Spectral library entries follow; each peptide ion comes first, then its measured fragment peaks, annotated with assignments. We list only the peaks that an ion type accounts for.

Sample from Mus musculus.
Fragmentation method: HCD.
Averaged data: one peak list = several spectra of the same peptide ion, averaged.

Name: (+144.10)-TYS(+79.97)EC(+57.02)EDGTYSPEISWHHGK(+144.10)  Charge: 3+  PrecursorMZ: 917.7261
<pre>
110.071:0.089 [Imm-H]
136.076:0.259 [Imm-Y]
159.090:0.046 [Imm-W]
227.102:0.075 [int(PE)]
246.157:0.046 [b1]
291.213:0.060 [y1]
311.679:0.126 [y4^2+]
348.237:0.243 [y2]
404.715:0.041 [y5^2+]
409.218:0.061 [b2]
448.234:0.091 [y6^2+]
478.242:0.081 [b3-98]
485.295:0.344 [y3]
504.780:0.089 [y7^2+]
576.218:0.058 [b3]
607.286:0.092 [b4-98]
617.825:0.471 [y9^2+]
622.352:0.183 [y4]
652.342:0.037 [y10-18^2+]
661.339:0.152 [y10^2+]
767.312:0.037 [b5-98]
793.409:0.035 [y12^2+]
808.436:0.074 [y5]
821.902:0.128 [y13^2+]
865.281:0.033 [b5]
885.064:1.000 [prec-98^3+]
895.462:0.229 [y6]
912.070:0.069 [prec-17^3+]
912.389:0.046 [prec-17^3+ isotope]
994.338:0.039 [b6]
1011.381:0.121 [b7-98]
1068.423:0.042 [b8-98]
1109.365:0.069 [b7]
1123.005:0.043 [y18-98^2+]
1153.472:0.035 [b18-98^2+]
1166.396:0.034 [b8]
1169.458:0.059 [b9-98]
1170.479:0.037 [b9-98 isotope]
1234.643:0.397 [y9]
1249.434:0.101 [b9-18]
1321.679:0.105 [y10]
1332.500:0.041 [b10-98]
1419.545:0.075 [b11-98]
1499.509:0.039 [b11-18]
1500.533:0.048 [b11-18 isotope]
1645.636:0.034 [b13-98]
</pre>
Confidence: confident, 99%